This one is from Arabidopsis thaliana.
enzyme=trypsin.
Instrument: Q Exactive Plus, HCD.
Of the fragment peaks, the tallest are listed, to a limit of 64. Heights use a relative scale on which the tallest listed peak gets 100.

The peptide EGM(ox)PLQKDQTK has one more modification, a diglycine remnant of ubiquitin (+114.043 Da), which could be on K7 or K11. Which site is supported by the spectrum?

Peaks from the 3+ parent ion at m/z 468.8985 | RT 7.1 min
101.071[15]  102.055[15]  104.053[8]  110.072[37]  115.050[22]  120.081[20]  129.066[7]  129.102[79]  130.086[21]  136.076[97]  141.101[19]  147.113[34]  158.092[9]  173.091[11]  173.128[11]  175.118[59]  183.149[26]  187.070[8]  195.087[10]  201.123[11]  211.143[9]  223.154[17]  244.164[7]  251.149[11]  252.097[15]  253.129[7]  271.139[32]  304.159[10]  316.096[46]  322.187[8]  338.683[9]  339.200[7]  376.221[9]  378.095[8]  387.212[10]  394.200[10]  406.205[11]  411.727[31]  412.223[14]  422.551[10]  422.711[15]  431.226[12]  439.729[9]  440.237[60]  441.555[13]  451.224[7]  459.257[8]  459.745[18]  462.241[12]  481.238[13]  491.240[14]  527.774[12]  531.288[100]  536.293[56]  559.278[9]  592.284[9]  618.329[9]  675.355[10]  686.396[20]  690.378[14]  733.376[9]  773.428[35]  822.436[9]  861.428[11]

The site turns out to be K7: EGM(ox)PLQK(gg)DQTK. The fragment evidence, y1 at 147.113, y3 at 376.221 and y4 at 491.240, agrees with K7 but not with K11.

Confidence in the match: firm
Peak annotations: {"y1": 147.113, "y3": 376.221, "y4": 491.240, "y5": 733.376, "y6": 861.428, "y6++": 431.226, "y8++": 536.293, "b2": 187.070, "y1-H2O": 129.102, "y1-NH3": 130.086, "y6-NH3++": 422.711, "y8-NH3++": 527.774, "b3-H2O": 316.096, "a1": 102.055, "int PLQ": 339.200, "imm(Q)": 101.071, "imm(M)": 104.053}